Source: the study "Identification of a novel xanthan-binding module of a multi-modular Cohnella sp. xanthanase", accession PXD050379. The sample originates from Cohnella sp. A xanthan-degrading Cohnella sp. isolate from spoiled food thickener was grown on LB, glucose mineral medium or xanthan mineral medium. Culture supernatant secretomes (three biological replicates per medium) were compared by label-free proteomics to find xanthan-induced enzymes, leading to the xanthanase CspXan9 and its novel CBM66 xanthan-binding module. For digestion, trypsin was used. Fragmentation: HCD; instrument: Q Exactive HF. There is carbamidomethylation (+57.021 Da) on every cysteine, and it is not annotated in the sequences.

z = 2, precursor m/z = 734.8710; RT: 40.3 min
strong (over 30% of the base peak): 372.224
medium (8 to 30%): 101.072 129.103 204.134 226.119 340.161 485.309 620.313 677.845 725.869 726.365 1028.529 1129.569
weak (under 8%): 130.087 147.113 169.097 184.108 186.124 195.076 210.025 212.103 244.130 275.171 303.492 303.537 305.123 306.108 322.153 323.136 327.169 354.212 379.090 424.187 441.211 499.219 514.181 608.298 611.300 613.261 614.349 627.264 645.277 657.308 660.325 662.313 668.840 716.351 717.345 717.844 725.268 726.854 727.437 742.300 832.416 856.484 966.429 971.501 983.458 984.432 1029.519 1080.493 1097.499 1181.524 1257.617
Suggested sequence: NPQTGDEIEIPAGK
Assignment confidence: 99%
Close rivals: none found
Elemental formula: C62H101N17O24
Error: +4.7 ppm
Cleavages seen: 13 of 13
Observed mass: 1467.727 Da
Stretches of unproven order: none
Assigned peaks: immonium Q 101.07 | y1-H2O 129.10 | y1-NH3 130.09 | y1 147.11 | int PA 169.10 | a2 184.11 | y2-H2O 186.12 | b2-NH3 195.08 | y2 204.13 | b2 212.10 | int PQ 226.12 | y3 275.17 | b3-H2O 322.15 | b3-NH3 323.14 | int PQT 327.17 | b3 340.16 | y4-H2O 354.21 | y4 372.22 | b4-NH3 424.19 | b4 441.21 | y5 485.31 | b6 613.26 | y6 614.35 | y12-H2O++ 620.31 | y13-H2O++ 668.84 | y13++ 677.85 | b7-NH3 725.27 | precursor-H2O++ 725.87 | precursor-NH3++ 726.37 | y7 727.44 | b7 742.30 | y8 856.48 | b9-H2O 966.43 | y9 971.50 | b9 984.43 | y10 1028.53 | b10-NH3 1080.49 | b10 1097.50 | y11 1129.57 | y12 1257.62